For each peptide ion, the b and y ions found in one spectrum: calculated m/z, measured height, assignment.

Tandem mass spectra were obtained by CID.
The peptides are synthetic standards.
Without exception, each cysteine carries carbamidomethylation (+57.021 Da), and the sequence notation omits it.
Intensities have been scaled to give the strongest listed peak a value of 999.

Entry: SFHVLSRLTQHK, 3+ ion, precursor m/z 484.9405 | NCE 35
147.113 53 y1
235.108 105 b2
284.172 26 y2
372.167 395 b3
391.735 26 y6²⁺
414.230 158 b7²⁺
435.251 131 y7²⁺
470.772 105 b8²⁺
471.235 237 b4
491.793 158 y8²⁺
513.278 26 y4
521.296 53 b9²⁺
541.327 894 y9²⁺
584.319 79 b5
585.325 131 b10²⁺
609.857 999 y10²⁺
626.362 53 y5
653.854 447 b11²⁺
982.579 26 y8
1169.643 105 b10

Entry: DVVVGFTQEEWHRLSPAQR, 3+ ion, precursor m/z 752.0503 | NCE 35
215.103 10 b2
314.171 80 b3
413.239 20 b4
414.246 20 y7²⁺
470.261 20 b5
471.267 20 y4
482.775 30 y8²⁺
558.299 10 y5
575.815 60 y9²⁺
617.329 20 b6
640.336 40 y10²⁺
671.383 20 y6
704.858 60 y11²⁺
714.333 30 b12²⁺
718.377 30 b7
768.887 60 y12²⁺
792.384 30 b13²⁺
819.411 190 y13²⁺
892.945 200 y14²⁺
921.456 999 y15²⁺
970.990 569 y16²⁺
975.478 10 b9
976.487 10 b17²⁺
1020.524 180 y17²⁺
1040.516 10 b18²⁺

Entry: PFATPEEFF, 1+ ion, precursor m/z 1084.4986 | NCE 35
316.166 10 b3
417.213 60 b4
514.266 20 b5
643.309 90 b6
668.293 999 y5
769.340 180 y6
772.351 220 b7
840.377 50 y7
919.420 360 b8

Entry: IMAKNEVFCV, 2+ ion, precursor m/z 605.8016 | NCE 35
245.132 183 b2
278.117 478 y2
279.657 56 b5²⁺
316.169 84 b3
344.178 28 b6²⁺
425.185 647 y3
444.264 28 b4
467.247 42 b8²⁺
483.739 28 y8²⁺
524.254 141 y4
547.262 999 b9²⁺
549.260 113 y9²⁺
558.307 28 b5
687.349 169 b6
767.339 70 y6
786.418 971 b7
895.434 70 y7
933.486 788 b8
966.471 703 y8
1093.517 28 b9
1097.512 42 y9

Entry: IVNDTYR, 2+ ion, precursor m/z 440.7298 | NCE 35
175.119 10 y1
213.160 280 b2
277.632 10 y4²⁺
327.203 50 b3
334.654 20 y5²⁺
338.182 20 y2
384.188 10 y6²⁺
554.257 90 y4
668.300 999 y5
767.368 60 y6

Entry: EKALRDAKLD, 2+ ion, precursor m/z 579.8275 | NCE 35
247.129 62 y2
329.182 12 b3
375.224 49 y3
392.719 25 b7²⁺
442.266 12 b4
446.261 185 y4
451.259 37 y8²⁺
456.767 284 b8²⁺
513.309 999 b9²⁺
515.306 136 y9²⁺
561.288 259 y5
598.367 37 b5
713.394 259 b6
717.389 49 y6
784.431 86 b7
830.473 49 y7
901.510 148 y8
912.526 148 b8

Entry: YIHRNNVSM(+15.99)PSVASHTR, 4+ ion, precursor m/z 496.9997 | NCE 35
175.119 10 y1
207.116 20 y3²⁺
250.632 50 y4²⁺
276.167 30 y2
277.155 70 b2
286.151 70 y5²⁺
335.685 20 y6²⁺
342.682 10 b5²⁺
363.510 10 y10³⁺
379.201 10 y7²⁺
396.533 20 y11³⁺
399.704 80 b6²⁺
413.226 60 y3
414.214 70 b3
427.728 519 y8²⁺
439.212 130 b11³⁺
449.238 150 b7²⁺
472.561 50 y13³⁺
500.258 10 y4
501.245 10 y9²⁺
524.924 110 b14³⁺
544.761 230 y10²⁺
566.272 180 b9²⁺
570.315 999 b4
571.295 490 y5
594.296 20 y11²⁺
604.293 10 b16³⁺
607.976 60 y16³⁺
614.798 20 b10²⁺
658.314 80 b11²⁺
670.363 130 y6
707.848 90 b12²⁺
743.367 40 b13²⁺
757.395 10 y7
854.448 80 y8
855.412 40 b15²⁺
897.469 10 b7

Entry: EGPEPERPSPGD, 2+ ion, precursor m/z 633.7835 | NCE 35
288.119 320 y3
413.167 80 b4
427.704 170 y8²⁺
472.204 200 y5
492.225 10 y9²⁺
510.219 10 b5
540.751 410 y10²⁺
567.265 130 b11²⁺
569.262 30 y11²⁺
628.305 40 y6
757.348 30 y7
795.363 80 b7
854.400 999 y8
979.448 90 b9
983.443 10 y9